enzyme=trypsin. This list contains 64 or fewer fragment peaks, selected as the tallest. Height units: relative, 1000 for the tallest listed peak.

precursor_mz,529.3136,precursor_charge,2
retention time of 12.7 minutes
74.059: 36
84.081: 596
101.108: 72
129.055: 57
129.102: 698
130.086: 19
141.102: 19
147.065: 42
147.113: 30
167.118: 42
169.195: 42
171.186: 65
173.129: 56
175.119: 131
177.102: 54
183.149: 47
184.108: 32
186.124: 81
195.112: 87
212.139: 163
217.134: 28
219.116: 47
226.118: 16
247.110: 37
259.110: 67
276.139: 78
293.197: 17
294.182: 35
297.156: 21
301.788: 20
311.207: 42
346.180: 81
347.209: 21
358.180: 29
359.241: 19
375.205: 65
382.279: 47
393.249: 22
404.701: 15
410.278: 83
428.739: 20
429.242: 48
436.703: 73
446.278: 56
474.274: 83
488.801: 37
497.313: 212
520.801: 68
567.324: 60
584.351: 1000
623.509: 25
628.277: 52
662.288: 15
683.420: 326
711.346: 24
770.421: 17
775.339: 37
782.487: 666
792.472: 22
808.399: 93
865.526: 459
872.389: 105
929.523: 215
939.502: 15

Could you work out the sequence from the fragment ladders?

The precursor m/z of 529.3136 at charge 2+ translates to a neutral mass of 1056.613 Da.

y-ion ladder, read starting at the C-terminus, from H2O plus a proton (19.018):
y1 175.119: +156.101 = R
y3 359.241: +184.122 = a mass that would fit A + L/I
y5 584.351: +225.110 = a mass that would fit P + Q
y6 683.420: +99.069 = V
y7 782.487: +99.067 = V
y8 929.523: +147.036 = M(+15.99)
Beyond the last y ion, up to the whole peptide (MH+): 128.10 = K

b ions: N-terminus first, starting mass one proton (1.007):
b2 276.139: +275.132 = a mass that would fit F + Q, or K + M(+15.99)
b3 375.205: +99.066 = V
b4 474.274: +99.069 = V
b? 770.421: +296.147 = an unassigned stretch
Subtracting water and the last b ion from MH+: 269.19 = a mass that would fit L/I + R

The complement of y 359.241 lies 71.03 from b 770.421: A
The complement of y 175.119 lies 113.09 from b 770.421: L/I

Putting the steps together: KM(ox)VV{225.110}ALR. This is not a full sequence. Leu and Ile weigh the same, so both are written L.

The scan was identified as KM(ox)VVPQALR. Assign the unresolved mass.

PQ accounts for the 225.110 gap (calc. 225.111).
The peptide's calculated mass is 1056.611 Da.

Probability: 99%
Labelled peaks: Imm-K-NH3 84.081, a1 101.108, y1 175.119, b2-CH4SO 212.139, int(M(ox)V-CO) 219.116, int(PQ) 226.118, int(M(ox)V) 247.110, b2-NH3 259.110, b2 276.139, int(PQA) 297.156, b3-CH4SO 311.207, int(M(ox)VV) 346.180, a3 347.209, b3-NH3 358.180, y3 359.241, b3 375.205, b4-CH4SO 410.278, a4 446.278, b4 474.274, precursor-CH4SO++ 497.313, precursor-NH3++ 520.801, y5-NH3 567.324, y5 584.351, y6 683.420, b7 770.421, y7 782.487, y8-CH4SO 865.526, y8 929.523